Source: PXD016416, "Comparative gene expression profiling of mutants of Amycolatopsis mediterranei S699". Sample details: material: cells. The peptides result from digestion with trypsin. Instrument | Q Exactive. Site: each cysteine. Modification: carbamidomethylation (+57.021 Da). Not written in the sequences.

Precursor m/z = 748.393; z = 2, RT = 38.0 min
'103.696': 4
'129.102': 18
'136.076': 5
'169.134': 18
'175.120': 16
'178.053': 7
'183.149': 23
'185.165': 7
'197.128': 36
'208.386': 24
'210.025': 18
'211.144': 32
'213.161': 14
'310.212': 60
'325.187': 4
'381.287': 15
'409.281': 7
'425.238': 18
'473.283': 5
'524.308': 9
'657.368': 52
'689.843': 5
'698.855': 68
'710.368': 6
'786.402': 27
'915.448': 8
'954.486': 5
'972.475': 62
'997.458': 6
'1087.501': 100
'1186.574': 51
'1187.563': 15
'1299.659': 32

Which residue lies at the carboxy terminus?
Arginine (R)

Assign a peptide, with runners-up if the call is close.
1. VPLVDGEEPSGLQR (confidence 99%)

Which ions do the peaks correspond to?
y10: 1087.501
y13^2: 698.855
y9: 972.475
b3: 310.212
y6: 657.368
y11: 1186.574
b2: 197.128
y12: 1299.659
int. PL: 211.144
y7: 786.402
int. PL-CO: 183.149
a2: 169.134
int. PLVD: 425.238
y1: 175.120
a4: 381.287
int. LV: 213.161
b5: 524.308
y8: 915.448
b4: 409.281
int. LV-CO: 185.165
b7: 710.368
y4: 473.283
y13-H2O^2: 689.843

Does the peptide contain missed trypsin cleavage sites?
Zero.